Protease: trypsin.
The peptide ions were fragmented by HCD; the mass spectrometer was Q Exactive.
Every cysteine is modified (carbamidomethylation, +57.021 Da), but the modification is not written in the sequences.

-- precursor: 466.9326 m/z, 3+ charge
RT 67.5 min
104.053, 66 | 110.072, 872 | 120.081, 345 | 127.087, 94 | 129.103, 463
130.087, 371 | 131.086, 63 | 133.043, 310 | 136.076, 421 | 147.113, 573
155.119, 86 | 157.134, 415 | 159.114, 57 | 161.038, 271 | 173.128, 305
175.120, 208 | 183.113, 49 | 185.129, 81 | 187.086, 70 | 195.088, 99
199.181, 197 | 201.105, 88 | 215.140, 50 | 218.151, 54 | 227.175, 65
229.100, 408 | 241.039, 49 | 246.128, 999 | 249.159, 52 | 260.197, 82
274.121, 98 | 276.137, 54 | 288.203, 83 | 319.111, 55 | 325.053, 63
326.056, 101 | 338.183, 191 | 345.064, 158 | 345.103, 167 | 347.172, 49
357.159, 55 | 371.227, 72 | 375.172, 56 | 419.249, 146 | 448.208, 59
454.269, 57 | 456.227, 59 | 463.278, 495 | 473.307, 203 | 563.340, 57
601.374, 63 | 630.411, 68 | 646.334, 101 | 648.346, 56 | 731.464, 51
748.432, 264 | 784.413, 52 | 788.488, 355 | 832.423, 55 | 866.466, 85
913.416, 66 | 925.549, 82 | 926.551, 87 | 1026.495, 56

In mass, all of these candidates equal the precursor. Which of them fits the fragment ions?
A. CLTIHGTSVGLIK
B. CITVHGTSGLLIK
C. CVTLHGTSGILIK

The answer is B. Matched b and y ion counts: 6 for A, 12 for B and 9 for C.

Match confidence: 99%
Ions assigned: immonium H at 110.07, y1-H2O at 129.10, y1-NH3 at 130.09, a1 at 133.04, y1 at 147.11, int HG at 195.09, int LL-CO at 199.18, int IT at 215.14, int LL at 227.18, a2 at 246.13, y2 at 260.20, b2 at 274.12, int TVH at 338.18, a3 at 347.17, b3-H2O at 357.16, int SGLL at 371.23, b3 at 375.17, b9-H2O^2 at 448.21, y9-H2O^2 at 454.27, b4-H2O at 456.23, y9^2 at 463.28, y11^2 at 563.34, y6 at 630.41, y7 at 731.46, y8 at 788.49, b9 at 913.42, y9 at 925.55, y9 M+1 at 926.55, b10 at 1026.50